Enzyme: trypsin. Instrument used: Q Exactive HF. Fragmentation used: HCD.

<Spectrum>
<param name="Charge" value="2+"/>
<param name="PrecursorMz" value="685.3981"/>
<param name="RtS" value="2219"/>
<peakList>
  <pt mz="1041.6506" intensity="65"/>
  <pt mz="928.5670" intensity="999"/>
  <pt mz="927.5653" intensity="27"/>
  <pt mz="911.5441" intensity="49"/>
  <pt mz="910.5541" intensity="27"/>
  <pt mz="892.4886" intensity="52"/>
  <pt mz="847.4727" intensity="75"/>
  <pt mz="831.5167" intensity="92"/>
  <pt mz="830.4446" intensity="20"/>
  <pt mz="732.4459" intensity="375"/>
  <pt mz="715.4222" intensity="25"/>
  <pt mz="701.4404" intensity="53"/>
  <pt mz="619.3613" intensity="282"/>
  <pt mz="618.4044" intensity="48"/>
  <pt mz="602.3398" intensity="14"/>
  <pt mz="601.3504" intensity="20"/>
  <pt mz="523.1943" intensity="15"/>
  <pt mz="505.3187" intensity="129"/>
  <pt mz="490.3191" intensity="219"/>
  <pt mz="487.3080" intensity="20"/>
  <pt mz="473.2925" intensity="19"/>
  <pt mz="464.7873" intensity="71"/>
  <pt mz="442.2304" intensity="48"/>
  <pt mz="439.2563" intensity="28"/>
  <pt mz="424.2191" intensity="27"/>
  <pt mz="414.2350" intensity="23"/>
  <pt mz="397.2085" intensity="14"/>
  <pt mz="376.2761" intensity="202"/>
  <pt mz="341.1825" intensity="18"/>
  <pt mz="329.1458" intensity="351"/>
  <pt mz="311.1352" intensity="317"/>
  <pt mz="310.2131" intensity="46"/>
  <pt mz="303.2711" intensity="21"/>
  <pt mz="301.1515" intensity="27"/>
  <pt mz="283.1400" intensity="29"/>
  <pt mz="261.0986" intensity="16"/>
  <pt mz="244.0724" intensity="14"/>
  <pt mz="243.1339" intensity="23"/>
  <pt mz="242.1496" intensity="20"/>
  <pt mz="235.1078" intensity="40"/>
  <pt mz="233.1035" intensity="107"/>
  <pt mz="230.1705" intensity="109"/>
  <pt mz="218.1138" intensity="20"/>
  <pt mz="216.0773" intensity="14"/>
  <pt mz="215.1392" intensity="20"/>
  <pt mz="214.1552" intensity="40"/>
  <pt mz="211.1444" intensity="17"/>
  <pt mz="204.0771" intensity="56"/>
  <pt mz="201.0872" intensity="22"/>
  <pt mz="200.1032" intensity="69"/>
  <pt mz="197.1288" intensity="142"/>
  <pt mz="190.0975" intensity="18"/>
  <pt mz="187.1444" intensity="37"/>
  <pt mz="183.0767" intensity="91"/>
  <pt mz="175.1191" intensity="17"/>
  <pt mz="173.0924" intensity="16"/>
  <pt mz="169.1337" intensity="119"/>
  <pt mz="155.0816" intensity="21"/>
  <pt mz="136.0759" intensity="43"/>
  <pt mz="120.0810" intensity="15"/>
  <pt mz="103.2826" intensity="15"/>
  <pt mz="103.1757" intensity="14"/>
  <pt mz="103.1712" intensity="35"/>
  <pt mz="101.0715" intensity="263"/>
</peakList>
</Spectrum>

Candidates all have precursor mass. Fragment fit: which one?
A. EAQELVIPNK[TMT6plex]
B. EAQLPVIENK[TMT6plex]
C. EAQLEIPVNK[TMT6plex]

B, peptide EAQLPVIENK[TMT6plex]. Matched b and y ions per candidate: 5 for A, 11 for B and 8 for C.

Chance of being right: 99%
Peak identities: Imm-Q (101.0715), PV-CO internal (169.1337), a2 (173.0924), b2-H2O (183.0767), PV internal (197.1288), AQ internal (200.1032), b2 (201.0872), LP internal (211.1444), QL-CO internal (214.1552), IE-CO internal (215.1392), cleaved tag (230.1705), QL internal (242.1496), IE internal (243.1339), a3 (301.1515), LPV internal (310.2131), b3-H2O (311.1352), b3 (329.1458), y1 (376.2761), a4 (414.2350), b4-H2O (424.2191), PVIE internal (439.2563), b4 (442.2304), y6++ (464.7873), y2-NH3 (473.2925), y2 (490.3191), y3-H2O (601.3504), y3-NH3 (602.3398), y3 (619.3613), y4-NH3 (715.4222), y4 (732.4459), y5 (831.5167), y6-H2O (910.5541), y6-NH3 (911.5441), y6 (928.5670), y7 (1041.6506)